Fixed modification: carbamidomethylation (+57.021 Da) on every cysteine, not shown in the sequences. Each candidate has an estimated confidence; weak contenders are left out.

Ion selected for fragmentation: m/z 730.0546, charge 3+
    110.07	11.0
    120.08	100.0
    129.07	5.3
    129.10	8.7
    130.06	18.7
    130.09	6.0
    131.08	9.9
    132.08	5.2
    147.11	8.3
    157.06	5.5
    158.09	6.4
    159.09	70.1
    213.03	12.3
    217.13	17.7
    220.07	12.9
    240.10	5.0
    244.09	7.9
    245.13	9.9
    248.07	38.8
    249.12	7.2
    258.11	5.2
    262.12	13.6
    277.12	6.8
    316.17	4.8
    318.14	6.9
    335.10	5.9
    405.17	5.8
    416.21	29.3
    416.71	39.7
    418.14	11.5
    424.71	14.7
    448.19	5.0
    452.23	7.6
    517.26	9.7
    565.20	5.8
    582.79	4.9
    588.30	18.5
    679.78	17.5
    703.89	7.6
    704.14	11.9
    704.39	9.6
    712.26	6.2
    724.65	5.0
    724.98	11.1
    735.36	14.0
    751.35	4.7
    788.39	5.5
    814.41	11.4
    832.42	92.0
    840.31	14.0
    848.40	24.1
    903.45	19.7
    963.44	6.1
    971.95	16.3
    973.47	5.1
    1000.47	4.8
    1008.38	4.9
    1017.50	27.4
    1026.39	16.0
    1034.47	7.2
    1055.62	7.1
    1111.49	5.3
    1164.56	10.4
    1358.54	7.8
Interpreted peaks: 110.07 (H immonium), 158.09 (y(1)-NH3), 424.71 (y(7)^2), 751.35 (y(6)), 848.40 (y(7)), 1034.47 (y(9)), 1055.62 (b(10))
Top candidate: LGLLHPVDPIVGEPGYCPVR
Est. probability: 60%
Precursor neutral mass: 2187.142 Da

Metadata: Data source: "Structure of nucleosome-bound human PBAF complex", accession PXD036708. The sample is from Homo sapiens. Recorded for this sample: strain: Expi293F; material: purified recombinant PBAF complex bound to acetylated nucleosome; treatment: DSS cross-linking with ADP-BeF3. Digestion enzyme: trypsin. The mass spectrometer used was Q Exactive, with HCD as the fragmentation method.